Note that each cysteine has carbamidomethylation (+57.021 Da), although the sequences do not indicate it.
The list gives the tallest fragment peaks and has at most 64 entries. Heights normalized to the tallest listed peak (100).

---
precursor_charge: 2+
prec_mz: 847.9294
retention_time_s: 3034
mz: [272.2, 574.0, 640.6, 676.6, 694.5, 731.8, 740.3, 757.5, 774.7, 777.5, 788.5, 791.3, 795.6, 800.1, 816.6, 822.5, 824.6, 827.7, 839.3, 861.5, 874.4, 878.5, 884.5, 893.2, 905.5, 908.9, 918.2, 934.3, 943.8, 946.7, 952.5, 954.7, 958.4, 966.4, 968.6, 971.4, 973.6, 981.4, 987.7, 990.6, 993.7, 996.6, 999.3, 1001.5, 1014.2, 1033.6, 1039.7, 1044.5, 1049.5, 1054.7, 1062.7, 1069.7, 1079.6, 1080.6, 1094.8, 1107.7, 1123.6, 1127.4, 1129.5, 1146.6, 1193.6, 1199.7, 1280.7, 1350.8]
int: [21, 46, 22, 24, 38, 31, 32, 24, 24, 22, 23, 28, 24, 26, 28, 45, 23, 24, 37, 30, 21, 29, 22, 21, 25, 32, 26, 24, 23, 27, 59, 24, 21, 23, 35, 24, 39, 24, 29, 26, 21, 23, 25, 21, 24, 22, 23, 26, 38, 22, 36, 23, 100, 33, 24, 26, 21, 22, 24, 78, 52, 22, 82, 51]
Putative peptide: SEQASIQEKFFQPR
Conf.: secure
Alternative assignments: none
Calculated monoisotopic mass: 1693.8424 Da; Error: +1.1 ppm; Explained intensity: 20%; From protein: Myotilin isoform X1 (MYOT, A0ABM5FLE2); Species: Pogona vitticeps; Observed mass: 1693.844 Da; Stretches of unproven order: S1-E2, S5-I6, Q7-E8, F10-Q12, P13-R14
What each peak is: y2 272.2, y10(2+) 640.6, y5 694.5, y12(2+) 740.3, y6 822.5, prec-18(2+) 839.3, b9 1001.5, y8 1079.6, y8 M+1 1080.6, y11 1350.8

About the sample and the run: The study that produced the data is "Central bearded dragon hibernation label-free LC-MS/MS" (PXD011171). The sample was prepared from Pogona vitticeps. The digestion used trypsin. Spectra were acquired on Orbitrap Fusion Lumos. Fragment m/z values are accurate only to about 0.5.